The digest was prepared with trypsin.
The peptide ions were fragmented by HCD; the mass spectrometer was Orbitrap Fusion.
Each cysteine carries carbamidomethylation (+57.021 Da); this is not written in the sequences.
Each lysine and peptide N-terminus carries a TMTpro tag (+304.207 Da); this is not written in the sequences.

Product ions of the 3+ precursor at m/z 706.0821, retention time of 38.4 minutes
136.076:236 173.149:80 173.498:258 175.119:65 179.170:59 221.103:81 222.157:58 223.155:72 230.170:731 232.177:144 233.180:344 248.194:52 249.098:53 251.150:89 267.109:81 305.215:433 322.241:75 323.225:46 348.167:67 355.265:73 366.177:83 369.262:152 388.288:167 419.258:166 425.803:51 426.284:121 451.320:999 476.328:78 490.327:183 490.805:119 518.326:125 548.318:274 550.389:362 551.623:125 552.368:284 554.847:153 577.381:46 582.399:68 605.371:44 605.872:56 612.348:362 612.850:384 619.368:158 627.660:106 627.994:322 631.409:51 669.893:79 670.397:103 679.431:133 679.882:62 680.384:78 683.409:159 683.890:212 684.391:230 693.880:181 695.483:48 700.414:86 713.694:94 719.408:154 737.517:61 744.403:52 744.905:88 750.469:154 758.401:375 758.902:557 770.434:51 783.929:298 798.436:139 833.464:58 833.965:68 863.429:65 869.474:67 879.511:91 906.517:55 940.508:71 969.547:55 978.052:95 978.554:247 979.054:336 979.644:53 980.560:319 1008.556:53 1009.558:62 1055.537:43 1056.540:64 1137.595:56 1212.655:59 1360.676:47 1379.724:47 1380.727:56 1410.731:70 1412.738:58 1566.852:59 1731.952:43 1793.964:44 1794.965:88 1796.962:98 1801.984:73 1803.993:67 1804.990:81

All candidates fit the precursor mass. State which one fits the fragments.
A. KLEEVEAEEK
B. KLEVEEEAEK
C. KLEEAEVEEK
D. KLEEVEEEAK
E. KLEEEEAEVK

E.

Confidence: secure, 99%
Peak annotations: tag ion = 305.215, b1^2 = 369.262, b2^2 = 425.803, y1 = 451.320, b3^2 = 490.327, y2 = 550.389, b4^2 = 554.847, b5^2 = 619.368, y3 = 679.431, b6^2 = 683.890, b6^2 iso1 = 684.391, p-NH3^3 = 700.414, b7^2 = 719.408, b1 = 737.517, y4 = 750.469, b8^2 = 783.929, b9^2 = 833.464, b9^2 iso1 = 833.965, y5 = 879.511, b3 = 979.644, y6 = 1008.556, y6 iso1 = 1009.558, y7 = 1137.595, y9 = 1379.724, y9 iso1 = 1380.727, b8 = 1566.852